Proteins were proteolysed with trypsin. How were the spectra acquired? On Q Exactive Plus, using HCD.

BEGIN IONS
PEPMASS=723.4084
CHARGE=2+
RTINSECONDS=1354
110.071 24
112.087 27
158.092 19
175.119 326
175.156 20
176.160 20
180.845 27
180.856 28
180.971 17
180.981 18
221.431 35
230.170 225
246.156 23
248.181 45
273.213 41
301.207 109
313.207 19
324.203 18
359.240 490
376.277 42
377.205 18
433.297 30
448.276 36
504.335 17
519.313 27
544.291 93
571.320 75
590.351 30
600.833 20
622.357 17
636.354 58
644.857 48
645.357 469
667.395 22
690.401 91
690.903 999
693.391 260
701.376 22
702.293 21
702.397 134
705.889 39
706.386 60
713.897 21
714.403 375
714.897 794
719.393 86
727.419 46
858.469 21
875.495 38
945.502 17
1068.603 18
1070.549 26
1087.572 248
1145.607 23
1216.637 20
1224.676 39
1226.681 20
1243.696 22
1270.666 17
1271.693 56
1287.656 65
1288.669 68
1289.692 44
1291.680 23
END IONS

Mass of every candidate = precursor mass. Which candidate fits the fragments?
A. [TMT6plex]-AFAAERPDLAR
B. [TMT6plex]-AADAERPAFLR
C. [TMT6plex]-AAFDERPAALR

Answer: A
Matched b and y ions stand at 17 for A, 5 for B and 9 for C.

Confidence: high
Peak assignments: y1 (175.119), y2 (246.156), y3 (359.240), y5 (571.320), y6 (727.419), y10 (1145.607), b1 (301.207), b2 (448.276), b3 (519.313), b4 (590.351), b5 (719.393), b6 (875.495), b8 (1087.572), b8²⁺ (544.291), b9²⁺ (600.833), b10 (1271.693), b10²⁺ (636.354), y1-NH3 (158.092), b5-H2O (701.376), b6-NH3 (858.469), b8-NH3 (1070.549), a1 (273.213), a10 (1243.696), precursor-H2O²⁺ (714.403), precursor-NH3²⁺ (714.897), imm(R-NH3) (112.087), tag ion (230.170)